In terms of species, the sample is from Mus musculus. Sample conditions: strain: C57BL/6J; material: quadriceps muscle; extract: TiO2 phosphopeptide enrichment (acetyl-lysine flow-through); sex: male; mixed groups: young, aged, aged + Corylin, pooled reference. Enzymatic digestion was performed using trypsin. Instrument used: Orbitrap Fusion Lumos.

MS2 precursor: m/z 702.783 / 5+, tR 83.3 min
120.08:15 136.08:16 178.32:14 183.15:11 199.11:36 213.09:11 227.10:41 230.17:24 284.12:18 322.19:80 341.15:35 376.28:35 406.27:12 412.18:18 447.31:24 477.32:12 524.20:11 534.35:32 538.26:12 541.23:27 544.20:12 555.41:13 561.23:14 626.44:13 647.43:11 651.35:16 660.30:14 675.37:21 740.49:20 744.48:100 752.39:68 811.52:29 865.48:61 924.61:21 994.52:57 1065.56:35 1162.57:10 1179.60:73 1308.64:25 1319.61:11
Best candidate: (tmt)-LVIANALIEDEGEYVFTPDAYNVPLSAK(tmt)
Conf.: probable, 90%
Alternatives: n/a
PTMs: a TMT 6/10/11-plex tag on the N-terminus and a TMT 6/10/11-plex tag on K28; Calculated monoisotopic mass: 3508.8747 Da; Share of listed intensity explained: 36%; Bonds covered: 10 of 27; Protein: Myosin-binding protein C, slow-type (Mybpc1, A0A571BEN1); Protein's organism: Mus musculus; Observed mass: 3508.879 Da; Order taken from the database: L1-I3, I8-V23
Explained peaks:
120.08  imm(F)
136.08  imm(Y)
230.17  tag ion
284.12  int(PDA)
376.28  y(1)
447.31  y(2)
534.35  y(3)
555.41  b(3)
561.23  int(PDAYN)
626.44  b(4)
647.43  y(4)
660.30  int(PDAYNV)
740.49  b(5)
744.48  y(5)
811.52  b(6)
924.61  b(7)